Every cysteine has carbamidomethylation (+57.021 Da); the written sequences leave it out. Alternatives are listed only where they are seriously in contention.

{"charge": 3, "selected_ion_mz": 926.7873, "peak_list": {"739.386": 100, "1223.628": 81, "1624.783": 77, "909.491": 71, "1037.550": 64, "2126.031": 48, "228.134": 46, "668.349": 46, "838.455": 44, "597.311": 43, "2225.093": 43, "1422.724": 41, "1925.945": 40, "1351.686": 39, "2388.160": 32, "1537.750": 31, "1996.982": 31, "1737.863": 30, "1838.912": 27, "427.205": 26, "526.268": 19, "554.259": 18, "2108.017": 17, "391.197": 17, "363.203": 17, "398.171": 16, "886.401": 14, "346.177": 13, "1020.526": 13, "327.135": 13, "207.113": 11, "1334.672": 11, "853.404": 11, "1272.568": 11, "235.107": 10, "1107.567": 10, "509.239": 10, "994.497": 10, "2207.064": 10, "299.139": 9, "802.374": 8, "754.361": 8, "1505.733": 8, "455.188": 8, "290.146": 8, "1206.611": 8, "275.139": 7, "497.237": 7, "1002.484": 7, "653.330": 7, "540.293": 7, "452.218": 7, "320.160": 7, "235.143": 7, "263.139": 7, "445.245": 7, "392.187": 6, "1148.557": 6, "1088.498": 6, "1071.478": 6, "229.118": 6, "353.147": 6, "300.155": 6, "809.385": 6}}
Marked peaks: 207.113 int. AY-CO, 228.134 b3, 229.118 int. VE, 235.107 int. AY, 235.143 int. YV-CO, 263.139 int. YV, 290.146 y2, 299.139 int. YY-CO, 300.155 int. VEA, 327.135 int. YY, 363.203 a4, 391.197 b4, 398.171 int. AYY, 427.205 y3, 497.237 int. VAYY, 526.268 a5, 540.293 y4, 554.259 b5, 597.311 y5, 653.330 b6, 668.349 y6, 739.386 y7, 838.455 y8, 853.404 b8, 909.491 y9, 1020.526 y10-NH3, 1037.550 y10, 1206.611 y11-NH3, 1223.628 y11, 1351.686 y12, 1422.724 y13, 1537.750 y14, 1624.783 y15, 1737.863 y16, 1838.912 y17, 1925.945 y18, 1996.982 y19, 2108.017 y20-H2O, 2126.031 y20, 2225.093 y21, 2388.160 y22
Best match: GVAYYVEASTLSDAQWQAVAAGLHDR
Confidence: 0.99
Modified residues: none
Elemental formula: C123H184N34O40
Monoisotopic mass: 2777.3409 Da
Error: -0.3 ppm
Cleavages seen: 22 of 25
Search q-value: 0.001
Source protein: Phosphoribosylformylglycinamidine synthase (purL, A0A7H8UE33)
Location: 109-134
Observed mass: 2777.340 Da
Order not shown by the fragments: G1-A3, D25-R26

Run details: The sample analysed here came from Enterobacter cloacae. The enzyme used for digestion was trypsin. The instrument used was Q Exactive Plus. The peak lists were processed by MaxQuant, which moves fragments of known charge to their 1+ m/z.